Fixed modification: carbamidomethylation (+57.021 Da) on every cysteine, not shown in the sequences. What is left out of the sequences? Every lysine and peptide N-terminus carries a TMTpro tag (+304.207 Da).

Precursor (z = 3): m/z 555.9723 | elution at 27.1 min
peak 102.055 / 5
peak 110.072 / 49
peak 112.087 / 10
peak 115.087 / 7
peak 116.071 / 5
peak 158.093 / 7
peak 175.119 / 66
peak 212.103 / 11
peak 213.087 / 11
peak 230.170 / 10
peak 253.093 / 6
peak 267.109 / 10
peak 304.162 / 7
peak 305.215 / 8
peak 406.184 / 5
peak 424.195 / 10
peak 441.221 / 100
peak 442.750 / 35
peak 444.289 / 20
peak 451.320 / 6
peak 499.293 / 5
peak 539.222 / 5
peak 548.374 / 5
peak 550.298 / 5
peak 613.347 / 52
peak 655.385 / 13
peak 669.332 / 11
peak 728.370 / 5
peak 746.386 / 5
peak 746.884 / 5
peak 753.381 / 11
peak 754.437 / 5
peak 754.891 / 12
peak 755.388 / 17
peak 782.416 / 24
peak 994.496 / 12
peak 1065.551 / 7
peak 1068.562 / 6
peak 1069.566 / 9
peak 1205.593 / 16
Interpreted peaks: 102.055 -> imm. E | 110.072 -> imm. H | 112.087 -> imm. R-NH3 | 158.093 -> y(1)-NH3+ | 175.119 -> y(1)+ | 212.103 -> internal PN | 213.087 -> internal PD | 253.093 -> internal DH | 267.109 -> internal HE | 304.162 -> y(2)+ | 305.215 -> tag ion | 424.195 -> y(3)-NH3+ | 441.221 -> y(3)+ | 442.750 -> b(5)++ | 499.293 -> b(6)++ | 539.222 -> y(4)-NH3+ | 550.298 -> prec-NH3+++ | 613.347 -> b(8)++ | 655.385 -> b(3)-NH3+ | 669.332 -> y(5)+ | 782.416 -> y(6)+ | 994.496 -> y(8)+ | 1205.593 -> y(10)+
Best match: RPNPDILDHER - high, 99%
PTMs: only the fixed ones
Chemical formula: C65[13C]7H117N21[15N]2O22
Precursor error: +1.9 ppm
Matched intensity: 77%
Protein match: Serine/arginine repetitive matrix protein 2 (SRRM2, Q9UQ35)
Organism: Homo sapiens

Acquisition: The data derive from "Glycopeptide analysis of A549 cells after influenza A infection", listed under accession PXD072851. The sample: organism: Homo sapiens; influenza A virus; strain: A549; material: cells; fraction: F13. Digestion was done with trypsin. MS/MS fragmentation: HCD.